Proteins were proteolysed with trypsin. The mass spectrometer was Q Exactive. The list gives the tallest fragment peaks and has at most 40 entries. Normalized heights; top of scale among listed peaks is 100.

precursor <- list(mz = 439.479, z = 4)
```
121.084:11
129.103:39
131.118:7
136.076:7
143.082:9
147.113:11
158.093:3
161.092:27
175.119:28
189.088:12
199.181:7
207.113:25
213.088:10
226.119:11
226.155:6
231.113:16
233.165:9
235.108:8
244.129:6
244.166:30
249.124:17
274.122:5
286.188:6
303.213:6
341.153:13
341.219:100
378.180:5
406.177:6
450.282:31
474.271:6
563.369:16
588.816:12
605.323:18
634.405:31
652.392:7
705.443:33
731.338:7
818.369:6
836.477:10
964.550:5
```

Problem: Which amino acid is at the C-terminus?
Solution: Arginine (R)

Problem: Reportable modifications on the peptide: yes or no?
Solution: No.

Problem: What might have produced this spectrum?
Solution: TSFDKPDQMAALFKR
Chance of being right: 0.99
Alternative assignments: n/a

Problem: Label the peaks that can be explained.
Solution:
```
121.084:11 ?
129.103:39 ?
131.118:7 ?
136.076:7 ?
143.082:9 ?
147.113:11 ?
158.093:3 y1-NH3
161.092:27 a2
175.119:28 y1
189.088:12 b2
199.181:7 ?
207.113:25 ?
213.088:10 ?
226.119:11 ?
226.155:6 ?
231.113:16 ?
233.165:9 ?
235.108:8 ?
244.129:6 ?
244.166:30 ?
249.124:17 ?
274.122:5 MAA internal
286.188:6 y2-NH3
303.213:6 y2
341.153:13 ?
341.219:100 ?
378.180:5 ?
406.177:6 ?
450.282:31 y3
474.271:6 ?
563.369:16 y4
588.816:12 y10(2+)
605.323:18 ?
634.405:31 y5
652.392:7 ?
705.443:33 y6
731.338:7 ?
818.369:6 ?
836.477:10 y7
964.550:5 y8
```